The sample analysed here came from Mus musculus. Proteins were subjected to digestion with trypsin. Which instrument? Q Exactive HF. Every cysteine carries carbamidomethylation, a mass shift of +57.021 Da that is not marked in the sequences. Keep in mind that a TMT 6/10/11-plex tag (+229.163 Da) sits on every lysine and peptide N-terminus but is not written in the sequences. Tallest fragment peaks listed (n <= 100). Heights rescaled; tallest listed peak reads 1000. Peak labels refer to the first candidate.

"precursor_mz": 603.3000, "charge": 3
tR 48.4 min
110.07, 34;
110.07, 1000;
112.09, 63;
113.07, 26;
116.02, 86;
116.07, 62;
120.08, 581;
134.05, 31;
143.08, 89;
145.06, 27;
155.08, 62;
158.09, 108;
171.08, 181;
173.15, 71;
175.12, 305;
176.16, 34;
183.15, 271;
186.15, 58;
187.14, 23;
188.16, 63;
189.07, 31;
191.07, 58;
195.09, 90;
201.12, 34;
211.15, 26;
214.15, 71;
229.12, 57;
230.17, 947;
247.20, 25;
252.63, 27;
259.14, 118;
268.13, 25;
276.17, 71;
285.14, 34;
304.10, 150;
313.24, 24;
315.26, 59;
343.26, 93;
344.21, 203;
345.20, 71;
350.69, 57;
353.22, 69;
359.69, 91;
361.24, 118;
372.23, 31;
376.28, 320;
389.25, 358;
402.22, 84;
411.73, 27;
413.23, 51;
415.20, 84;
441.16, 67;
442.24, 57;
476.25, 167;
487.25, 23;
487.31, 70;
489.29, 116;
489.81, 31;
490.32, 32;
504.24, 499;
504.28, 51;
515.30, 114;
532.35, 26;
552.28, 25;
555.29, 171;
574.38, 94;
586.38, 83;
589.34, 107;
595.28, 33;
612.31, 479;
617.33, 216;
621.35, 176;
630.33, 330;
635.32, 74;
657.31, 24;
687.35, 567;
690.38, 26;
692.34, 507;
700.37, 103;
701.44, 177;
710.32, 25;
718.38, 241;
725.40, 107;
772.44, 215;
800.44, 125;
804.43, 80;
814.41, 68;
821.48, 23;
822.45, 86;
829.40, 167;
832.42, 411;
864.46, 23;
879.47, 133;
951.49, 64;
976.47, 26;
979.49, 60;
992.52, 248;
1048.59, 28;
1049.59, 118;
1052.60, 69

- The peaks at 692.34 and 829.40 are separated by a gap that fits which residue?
  gap=137.06; residue=histidine (H); residue mass=137.06

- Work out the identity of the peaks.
  imm H at 110.07, imm R-NH3 at 112.09, imm F at 120.08, y1-NH3 at 158.09, y1 at 175.12, int. GM at 189.07, int. HG at 195.09, int. DL-CO at 201.12, int. DL at 229.12, whole tag at 230.17, y2-NH3 at 259.14, y2 at 276.17, int. FH at 285.14, int. GMD at 304.10, b1 at 344.21, y3-NH3 at 372.23, y3 at 389.25, y7++ at 415.20, int. HGMD at 441.16, a2 at 476.25, y4-NH3 at 487.25, b2 at 504.24, y4 at 504.28, a3 at 589.34, b3 at 617.33, y5 at 635.32, a4 at 690.38, y6 at 692.34, b4-H2O at 700.37, b10++ at 710.32, b4 at 718.38, a5 at 804.43, b5-H2O at 814.41, y7 at 829.40, b5 at 832.42, a6 at 951.49, y8 at 976.47, b6 at 979.49

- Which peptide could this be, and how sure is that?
  #1 NCLTNFHGMDLTR	0.99

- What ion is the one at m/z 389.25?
  m/z 389.25 = y3; the last 3 residues (LTR), charge 1+.